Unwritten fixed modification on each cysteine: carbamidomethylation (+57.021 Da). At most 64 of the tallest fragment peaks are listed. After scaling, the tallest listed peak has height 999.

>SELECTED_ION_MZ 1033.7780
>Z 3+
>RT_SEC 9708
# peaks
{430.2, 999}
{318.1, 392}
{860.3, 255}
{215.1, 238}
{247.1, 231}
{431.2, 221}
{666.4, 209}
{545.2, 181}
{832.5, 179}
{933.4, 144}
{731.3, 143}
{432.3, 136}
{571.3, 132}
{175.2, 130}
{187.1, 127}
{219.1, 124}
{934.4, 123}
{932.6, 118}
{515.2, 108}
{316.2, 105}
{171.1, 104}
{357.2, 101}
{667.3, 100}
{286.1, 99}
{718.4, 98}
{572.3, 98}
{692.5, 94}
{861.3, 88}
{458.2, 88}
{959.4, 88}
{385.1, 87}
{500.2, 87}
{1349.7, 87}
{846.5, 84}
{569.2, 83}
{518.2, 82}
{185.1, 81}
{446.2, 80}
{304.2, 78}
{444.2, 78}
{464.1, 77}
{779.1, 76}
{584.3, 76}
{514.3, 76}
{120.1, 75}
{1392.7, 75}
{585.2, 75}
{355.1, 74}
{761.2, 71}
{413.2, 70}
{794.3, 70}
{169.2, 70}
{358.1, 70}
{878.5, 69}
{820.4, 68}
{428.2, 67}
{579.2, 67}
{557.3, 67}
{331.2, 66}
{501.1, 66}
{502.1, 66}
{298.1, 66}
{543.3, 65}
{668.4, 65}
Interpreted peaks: y1 +R = 175.2; y4 +PTG = 430.2; y5 +D = 545.2; y6 +W = 731.3; y8 +VE = 959.4; y14 2+ = 832.5; y16 2+ +AE = 932.6; y24 2+ = 1392.7; b2 +VD = 215.1; b3 +T = 316.2; b5 +SD = 518.2; b7 +CT = 779.1; b8 +V = 878.5; y4-NH3 = 413.2; b3-H2O = 298.1; b4-H2O = 385.1; b5-H2O = 500.2; b7-H2O = 761.2; a2 = 187.1; y7 or b8-H2O = 860.3; y4 13C = 431.2
Assignment: VDTSDCTVMNIAEHYMASDVEWDPTGR, almost certain, 99%
PTMs: only the fixed ones
Precursor mass error: +2.1 ppm
Intensity explained: 45%
Cleavages seen: 12 of 26
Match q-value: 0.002
Species: Mus musculus
Specificity: one end was not made by the enzyme
Residues the ladder does not order: V1-D2, S4-D5, C6-T7, M9-I11, A12-E13, H14-D19, V20-E21, P24-G26

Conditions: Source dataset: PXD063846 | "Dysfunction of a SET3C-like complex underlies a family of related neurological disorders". organism=Mus musculus. Digest: trypsin. Fragmentation = HCD. MS2 resolution: low (0.5 m/z tolerance).